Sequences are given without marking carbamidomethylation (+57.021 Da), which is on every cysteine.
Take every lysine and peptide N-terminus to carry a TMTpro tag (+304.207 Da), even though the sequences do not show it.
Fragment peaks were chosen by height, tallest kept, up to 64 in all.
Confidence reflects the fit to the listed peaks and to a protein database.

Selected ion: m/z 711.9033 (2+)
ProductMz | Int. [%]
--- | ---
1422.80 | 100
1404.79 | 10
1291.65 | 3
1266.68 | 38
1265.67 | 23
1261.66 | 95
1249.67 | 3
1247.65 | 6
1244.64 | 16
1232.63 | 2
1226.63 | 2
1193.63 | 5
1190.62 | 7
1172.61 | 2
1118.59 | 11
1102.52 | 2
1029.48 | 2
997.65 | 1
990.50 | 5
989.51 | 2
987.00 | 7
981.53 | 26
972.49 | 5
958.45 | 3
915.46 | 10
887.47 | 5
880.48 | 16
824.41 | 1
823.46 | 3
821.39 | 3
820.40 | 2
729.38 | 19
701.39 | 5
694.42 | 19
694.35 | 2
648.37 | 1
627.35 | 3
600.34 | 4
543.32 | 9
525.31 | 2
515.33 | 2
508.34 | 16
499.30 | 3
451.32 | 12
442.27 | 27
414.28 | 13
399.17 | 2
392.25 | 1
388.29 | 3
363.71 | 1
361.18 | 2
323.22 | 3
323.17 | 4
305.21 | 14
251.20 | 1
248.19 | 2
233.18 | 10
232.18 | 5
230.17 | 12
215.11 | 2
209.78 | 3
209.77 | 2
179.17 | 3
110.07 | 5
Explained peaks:
451.32 y1
508.34 y2
694.42 y3
823.46 y4
880.48 y5
981.53 y6
442.27 b1
543.32 b2
600.34 b3
729.38 b4
915.46 b5
972.49 b6
525.31 b2-H2O
414.28 a1
515.33 a2
701.39 a4
887.47 a5
1422.80 precursor
110.07 H immonium
305.21 whole tag
Top candidate: HTGEWGK
Reliability: high
Could also be: none
Explained intensity: 50%
Bonds covered: 6 of 6
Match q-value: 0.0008
Protein match: Collagen alpha-1(III) chain (COL3A1, A0A9F2QZ14)
Protein's organism: Python bivittatus

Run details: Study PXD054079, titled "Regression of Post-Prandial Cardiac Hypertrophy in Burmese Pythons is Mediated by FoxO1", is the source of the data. The sample was sourced from Python bivittatus. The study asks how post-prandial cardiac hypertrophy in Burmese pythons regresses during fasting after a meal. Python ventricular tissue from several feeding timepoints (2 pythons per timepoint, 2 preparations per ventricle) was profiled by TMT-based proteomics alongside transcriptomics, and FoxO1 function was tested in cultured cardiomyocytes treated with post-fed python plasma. Cleavage enzyme: trypsin. Instrument of acquisition: Q Exactive HF-X. Where isotope peaks gave a fragment's charge, it was converted to its singly charged m/z.